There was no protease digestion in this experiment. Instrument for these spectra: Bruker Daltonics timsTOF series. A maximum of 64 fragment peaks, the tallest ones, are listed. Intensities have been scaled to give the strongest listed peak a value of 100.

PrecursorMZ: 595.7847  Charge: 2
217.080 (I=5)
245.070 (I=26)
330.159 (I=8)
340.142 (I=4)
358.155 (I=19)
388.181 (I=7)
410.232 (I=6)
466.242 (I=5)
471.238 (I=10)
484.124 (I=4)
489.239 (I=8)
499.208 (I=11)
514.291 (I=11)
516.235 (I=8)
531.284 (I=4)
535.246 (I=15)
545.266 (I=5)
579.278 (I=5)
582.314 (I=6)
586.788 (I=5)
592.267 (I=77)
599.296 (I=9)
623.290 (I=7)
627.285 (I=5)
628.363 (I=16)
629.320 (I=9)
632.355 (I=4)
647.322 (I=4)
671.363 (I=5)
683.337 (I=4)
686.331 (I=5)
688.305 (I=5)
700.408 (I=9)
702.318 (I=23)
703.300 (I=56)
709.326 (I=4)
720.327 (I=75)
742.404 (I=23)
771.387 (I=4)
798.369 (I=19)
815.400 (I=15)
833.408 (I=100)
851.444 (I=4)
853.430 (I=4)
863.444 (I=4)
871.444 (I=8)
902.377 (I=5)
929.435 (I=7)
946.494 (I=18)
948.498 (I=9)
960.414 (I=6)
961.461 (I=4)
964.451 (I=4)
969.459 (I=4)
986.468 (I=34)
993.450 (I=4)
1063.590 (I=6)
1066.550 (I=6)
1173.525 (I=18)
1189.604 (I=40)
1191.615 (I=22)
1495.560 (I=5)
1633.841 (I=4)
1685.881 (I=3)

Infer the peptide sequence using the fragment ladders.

At charge 2+, a precursor m/z of 595.7847 gives a neutral mass of 1189.555 Da.

y ladder (C-terminus first), start = water + proton (19.018):
y? 535.246: +516.228 = a gap that this step does not resolve
y? 592.267: +57.021 = G
y? 720.327: +128.060 = Q
y? 833.408: +113.081 = L/I
y? 946.494: +113.086 = L/I
From the last y ion to the whole peptide (MH+): 244.07 = tentatively D + E, order unknown

The b ions, taken from the N-terminus, build up from a proton (1.007):
b2 245.070: +244.063 = tentatively D + E, order unknown
b3 358.155: +113.085 = L/I
b4 471.238: +113.083 = L/I
b5 599.296: +128.058 = Q
b? 871.444: +272.148 = a gap that this step does not resolve
b? 986.468: +115.024 = D
Final b -> MH+ less water: 186.08 = W

Between the cleavages of b 871.444 and y 535.246, by the precursor mass: 215.12 = tentatively K + S, order unknown

That gives [244.063 Da]LLQG[215.12 Da]DW; these steps do not settle the rest. Any L could be I.

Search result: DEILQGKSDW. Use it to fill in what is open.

244.063: DE, 244.070 by calculation
215.12: KS, 215.127 by calculation
Whole peptide: calculated 1189.562 Da, measured 1189.555.

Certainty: 99%
Ion assignments: 217.080 a(2) | 245.070 b(2) | 330.159 a(3) | 340.142 b(3)-H2O | 358.155 b(3) | 388.181 internal GKSD | 471.238 b(4) | 535.246 y(4) | 586.788 p-H2O 2+ | 592.267 y(5) | 599.296 b(5) | 702.318 y(6)-H2O | 703.300 y(6)-NH3 | 720.327 y(6) | 815.400 y(7)-H2O | 833.408 y(7) | 853.430 b(8)-H2O | 871.444 b(8) | 946.494 y(8) | 969.459 b(9)-NH3 | 986.468 b(9)